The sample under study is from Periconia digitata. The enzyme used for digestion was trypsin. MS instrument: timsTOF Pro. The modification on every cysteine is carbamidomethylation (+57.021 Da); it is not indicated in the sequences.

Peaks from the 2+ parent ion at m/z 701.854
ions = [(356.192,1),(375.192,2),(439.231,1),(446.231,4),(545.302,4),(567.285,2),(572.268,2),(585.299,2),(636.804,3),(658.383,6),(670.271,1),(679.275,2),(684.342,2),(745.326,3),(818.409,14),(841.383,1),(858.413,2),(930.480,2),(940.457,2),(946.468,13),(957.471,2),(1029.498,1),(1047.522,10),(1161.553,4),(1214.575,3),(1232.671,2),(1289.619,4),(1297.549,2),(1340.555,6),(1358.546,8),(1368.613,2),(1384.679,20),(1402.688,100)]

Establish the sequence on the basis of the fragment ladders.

Precursor (2+) at m/z 701.854: neutral mass 1401.693 Da.

Reading from the C-terminal end, the y series starts at water plus a proton (19.018):
y ion 375.192: +356.174 = residues not identified by this step
y ion 446.231: +71.039 = A
y ion 545.302: +99.071 = V
y ion 658.383: +113.081 = L/I
y ion 818.409: +160.026 = C(+57.02)
y ion 946.468: +128.059 = Q
y ion 1047.522: +101.054 = T
y ion 1161.553: +114.031 = N
y ion 1289.619: +128.066 = a gap consistent with Q, or A + G
From the final y ion to the full peptide (MH+): 113.08 = L/I

From the N-terminus, the b series, with one proton (1.007) as its origin:
b ion 356.192: +355.185 = residues not identified by this step
b ion 585.299: +229.107 = a gap consistent with Q + T
b ion 745.326: +160.027 = C(+57.02)
b ion 858.413: +113.087 = L/I
b ion 957.471: +99.058 = V

Reading, N- to C-terminus: L(128.066 Da)NTQCLVA(356.174 Da) (unresolved stretches are given as masses). Mass does not tell L from I, so L stands for either.

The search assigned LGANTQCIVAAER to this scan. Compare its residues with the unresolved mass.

- GA: calculated 128.059, observed 128.066
- AER: calculated 356.181, observed 356.174
The peptide's calculated mass is 1401.703 Da.

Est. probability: 0.99
Peaks accounted for: 818.409: y7, 946.468: y8, 1047.522: y9, 658.383: y6, 1161.553: y10, 446.231: y4, 1289.619: y12, 545.302: y5, 745.326: b7, 1214.575: y11-H2O, 636.804: y12-NH3²⁺, 957.471: b9, 858.413: b8, 572.268: y10-H2O²⁺, 940.457: b9-NH3, 585.299: b6, 375.192: y3, 567.285: b6-H2O, 1029.498: y9-H2O, 439.231: b5-H2O, 356.192: b4, 841.383: b8-NH3